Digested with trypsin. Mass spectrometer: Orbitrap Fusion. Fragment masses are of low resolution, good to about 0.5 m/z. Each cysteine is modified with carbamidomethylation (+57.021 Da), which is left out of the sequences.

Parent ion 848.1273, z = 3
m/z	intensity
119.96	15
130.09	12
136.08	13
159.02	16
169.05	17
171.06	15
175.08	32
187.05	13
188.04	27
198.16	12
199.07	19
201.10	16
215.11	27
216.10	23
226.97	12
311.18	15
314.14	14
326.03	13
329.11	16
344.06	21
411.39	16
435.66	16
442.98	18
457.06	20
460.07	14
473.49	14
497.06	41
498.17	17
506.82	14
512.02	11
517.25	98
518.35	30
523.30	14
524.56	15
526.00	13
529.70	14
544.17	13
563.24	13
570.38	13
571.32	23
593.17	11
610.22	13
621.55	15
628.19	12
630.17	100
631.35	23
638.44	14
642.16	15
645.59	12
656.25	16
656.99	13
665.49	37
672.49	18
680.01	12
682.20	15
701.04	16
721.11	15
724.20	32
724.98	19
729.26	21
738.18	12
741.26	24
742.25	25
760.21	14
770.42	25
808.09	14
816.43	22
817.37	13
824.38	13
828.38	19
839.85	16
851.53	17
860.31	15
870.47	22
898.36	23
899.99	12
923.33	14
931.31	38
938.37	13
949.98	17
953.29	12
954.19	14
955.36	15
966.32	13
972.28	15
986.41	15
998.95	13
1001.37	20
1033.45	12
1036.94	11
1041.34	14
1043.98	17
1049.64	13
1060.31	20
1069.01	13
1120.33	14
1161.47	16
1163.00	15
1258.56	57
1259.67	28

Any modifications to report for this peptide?
None to report.

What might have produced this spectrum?
NTLSVLLETLEAPTEDSVLGALTR
P(correct): 99%

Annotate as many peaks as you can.
y1 +R 175.08
y4 +ALT 460.07
y5 +G 517.25
y6 +L 630.17
y7 +V 729.26
y8 +S 816.43
y9 +D 931.31
y10 +E 1060.31
y11 +T 1161.47
y12 +P 1258.56
y13(2+) +A 665.49
b3 +NTL 329.11
b6 +SVL 628.19
b7 +L 741.26
b8 +E 870.47
b5-18 497.06
b6-18 610.22
b7-17 724.20
a2 188.04
b5-18 isotope 498.17
y5 isotope 518.35
y6 isotope 631.35
y8 isotope 817.37
y12 isotope 1259.67